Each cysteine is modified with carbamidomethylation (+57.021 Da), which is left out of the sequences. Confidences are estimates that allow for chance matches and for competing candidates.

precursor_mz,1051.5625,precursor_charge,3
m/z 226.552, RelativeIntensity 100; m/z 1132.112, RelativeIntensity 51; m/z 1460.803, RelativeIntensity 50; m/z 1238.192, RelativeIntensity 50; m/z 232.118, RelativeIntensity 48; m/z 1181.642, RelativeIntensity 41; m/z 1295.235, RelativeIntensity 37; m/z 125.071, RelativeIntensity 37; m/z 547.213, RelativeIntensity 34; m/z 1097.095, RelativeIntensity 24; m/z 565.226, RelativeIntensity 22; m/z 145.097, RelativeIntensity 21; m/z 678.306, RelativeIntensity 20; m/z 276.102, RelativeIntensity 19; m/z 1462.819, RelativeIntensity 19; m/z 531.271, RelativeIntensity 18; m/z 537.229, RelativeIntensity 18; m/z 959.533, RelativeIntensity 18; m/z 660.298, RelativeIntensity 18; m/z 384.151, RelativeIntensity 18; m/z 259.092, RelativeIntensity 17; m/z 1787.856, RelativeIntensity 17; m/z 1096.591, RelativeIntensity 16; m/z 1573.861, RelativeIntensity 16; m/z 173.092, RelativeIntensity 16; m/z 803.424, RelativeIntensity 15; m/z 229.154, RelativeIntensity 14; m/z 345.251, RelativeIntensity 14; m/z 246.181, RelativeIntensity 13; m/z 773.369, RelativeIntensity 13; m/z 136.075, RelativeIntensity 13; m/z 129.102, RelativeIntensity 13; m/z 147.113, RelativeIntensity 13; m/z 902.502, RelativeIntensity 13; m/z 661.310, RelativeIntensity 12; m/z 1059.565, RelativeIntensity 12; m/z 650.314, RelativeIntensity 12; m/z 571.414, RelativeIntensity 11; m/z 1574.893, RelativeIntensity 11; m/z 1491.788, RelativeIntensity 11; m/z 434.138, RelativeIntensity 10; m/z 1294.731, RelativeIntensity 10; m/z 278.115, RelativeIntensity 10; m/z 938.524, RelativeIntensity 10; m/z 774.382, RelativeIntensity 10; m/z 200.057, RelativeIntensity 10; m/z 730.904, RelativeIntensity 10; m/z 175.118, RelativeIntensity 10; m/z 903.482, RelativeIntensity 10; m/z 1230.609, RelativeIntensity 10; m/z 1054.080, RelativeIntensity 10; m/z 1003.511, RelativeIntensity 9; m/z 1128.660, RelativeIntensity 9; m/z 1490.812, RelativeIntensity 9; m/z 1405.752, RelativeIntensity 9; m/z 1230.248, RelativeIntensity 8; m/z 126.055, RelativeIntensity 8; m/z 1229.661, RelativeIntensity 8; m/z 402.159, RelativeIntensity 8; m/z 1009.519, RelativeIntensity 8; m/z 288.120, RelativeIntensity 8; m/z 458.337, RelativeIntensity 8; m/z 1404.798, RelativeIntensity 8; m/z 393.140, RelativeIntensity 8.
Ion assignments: 1132.112: y21^2 | 1460.803: y13 | 1238.192: y23^2 | 1181.642: y22^2 | 547.213: b6-H2O | 1097.095: y20^2+i | 565.226: b6 | 145.097: a2 | 678.306: b7 | 537.229: a6 | 959.533: y9 | 660.298: b7-H2O | 384.151: b5-H2O | 1096.591: y20^2 | 1573.861: y14 | 173.092: b2 | 229.154: y2-NH3 | 345.251: y3 | 246.181: y2 | 773.369: b8-H2O | 136.075: immonium Y | 129.102: y1-H2O | 147.113: y1 | 902.502: y8 | 650.314: a7 | 571.414: y5 | 1294.731: y24^2 | 278.115: int GGY | 938.524: y17^2 | 730.904: y13^2 | 1490.812: y28^2 | 1229.661: y23-NH3^2 | 402.159: b5 | 288.120: b3 | 458.337: y4 | 1404.798: y26^2 | 393.140: int DGGY
Interpretation: TADGGYILVASTQSSKLPEFKGESDILVVK - 99%
Modifications: none | Molecular formula: C141H230N34O47 | Backbone bonds with an ion: 19 of 29 | Taxon: Fervidobacterium pennivorans | Order taken from the database: T1-A2, S11-Q13, S14-K16, P18-K21, E23-D25

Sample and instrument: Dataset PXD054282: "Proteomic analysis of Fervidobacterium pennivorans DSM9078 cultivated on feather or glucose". organism=Fervidobacterium pennivorans DSM 9078. Experimental condition: strain: DSM 9078; genome: CP003260. Protein digestion was performed with trypsin. Measured on Orbitrap Exploris 480.